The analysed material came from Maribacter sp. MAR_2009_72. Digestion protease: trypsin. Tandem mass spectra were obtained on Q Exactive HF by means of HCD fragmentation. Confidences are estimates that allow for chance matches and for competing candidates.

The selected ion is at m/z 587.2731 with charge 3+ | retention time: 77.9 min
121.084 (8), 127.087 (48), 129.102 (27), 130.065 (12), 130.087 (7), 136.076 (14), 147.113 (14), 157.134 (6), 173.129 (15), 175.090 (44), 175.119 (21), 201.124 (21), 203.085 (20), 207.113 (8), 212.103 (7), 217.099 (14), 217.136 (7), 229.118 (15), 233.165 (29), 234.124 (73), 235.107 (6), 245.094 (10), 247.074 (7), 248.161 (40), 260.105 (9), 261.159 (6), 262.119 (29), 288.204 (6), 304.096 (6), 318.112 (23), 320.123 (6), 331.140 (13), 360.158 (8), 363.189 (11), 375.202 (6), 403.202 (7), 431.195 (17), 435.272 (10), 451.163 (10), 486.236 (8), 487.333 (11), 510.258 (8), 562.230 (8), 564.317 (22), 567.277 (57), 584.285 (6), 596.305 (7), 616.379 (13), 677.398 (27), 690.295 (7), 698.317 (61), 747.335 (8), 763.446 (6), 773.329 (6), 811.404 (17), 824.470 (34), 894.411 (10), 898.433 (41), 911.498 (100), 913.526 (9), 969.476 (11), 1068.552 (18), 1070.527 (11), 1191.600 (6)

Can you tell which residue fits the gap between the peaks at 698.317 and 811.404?
The step is 113.087; leucine or isoleucine (L/I) has residue mass 113.084 and matches it.

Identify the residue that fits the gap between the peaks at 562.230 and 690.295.
Gap 128.065: glutamine (Q), residue mass 128.059.

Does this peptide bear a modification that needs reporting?
None.

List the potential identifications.
1. AMDLMQTASLMGFDTK [firm, 99%]

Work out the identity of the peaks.
129.102: y1-H2O, 130.087: y1-NH3, 147.113: y1, 175.090: a2, 203.085: b2, 248.161: y2, 318.112: b3, 320.123: internal-GFD, 360.158: internal-MDL, 363.189: y3, 403.202: a4, 431.195: b4, 451.163: internal-MGFD, 510.258: y4, 562.230: b5, 567.277: y5, 690.295: b6, 698.317: y6, 773.329: b7-H2O, 811.404: y7, 898.433: y8, 969.476: y9, 1070.527: y10
Probably mixed in: NFSFLEFIR (2+), giving 175.119: y1, 262.119: b2, 288.204: y2, 435.272: y3, 564.317: y4, 677.398: y5, 824.470: y6, 911.498: y7